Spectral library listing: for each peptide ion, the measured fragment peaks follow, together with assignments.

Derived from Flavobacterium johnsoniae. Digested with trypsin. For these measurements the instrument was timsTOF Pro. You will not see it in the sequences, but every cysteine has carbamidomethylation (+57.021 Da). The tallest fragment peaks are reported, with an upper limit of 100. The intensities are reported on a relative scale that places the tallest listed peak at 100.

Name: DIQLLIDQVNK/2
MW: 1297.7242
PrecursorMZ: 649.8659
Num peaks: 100
242.112 17
252.126 14
258.105 7
331.202 17
341.151 14
348.195 15
352.148 19
357.179 100 b3+
359.223 8
414.283 8
438.742 19
441.230 8
445.234 14
448.749 18
455.655 14
470.263 23 b4+
472.265 13
473.216 19
488.277 12 y4+
494.250 19
513.290 31
518.244 17
528.758 11
529.265 15
538.297 8
542.228 11
549.309 8
551.162 10
561.313 15
575.257 23
575.272 9
576.283 12
583.350 34 b5+
596.788 16
597.337 20
597.353 19
603.309 12 y5+
604.297 12
604.336 8
606.319 8
606.342 11
611.124 8
615.332 15
620.823 13
625.274 8
626.292 8
629.296 20
636.802 19
640.856 21 p-H2O++
647.286 7
655.279 8
661.361 10
664.366 8
668.245 9
676.321 7
680.375 7
682.421 8
683.377 10
684.367 8
689.393 10
696.425 14 b6+
703.404 10
705.367 10
716.391 94 y6+
718.061 8
718.095 6
727.418 8
746.339 7
749.293 9
758.440 10
782.345 12
792.460 18
793.439 7 b7-H2O+
794.470 10
797.413 31
798.389 11
799.374 11
799.459 11
805.389 14
812.464 10 y7-NH3+
827.482 10
829.479 76 y7+
844.394 12
851.486 21
859.498 9
909.445 7
939.527 79 b8+
940.502 9
942.570 25 y8+
944.401 7
945.448 8
977.445 13
984.535 6
1025.595 7
1031.542 7
1040.620 8
1070.622 20 y9+
1097.626 10
1171.586 6
1189.513 10
Certainty: high, 99%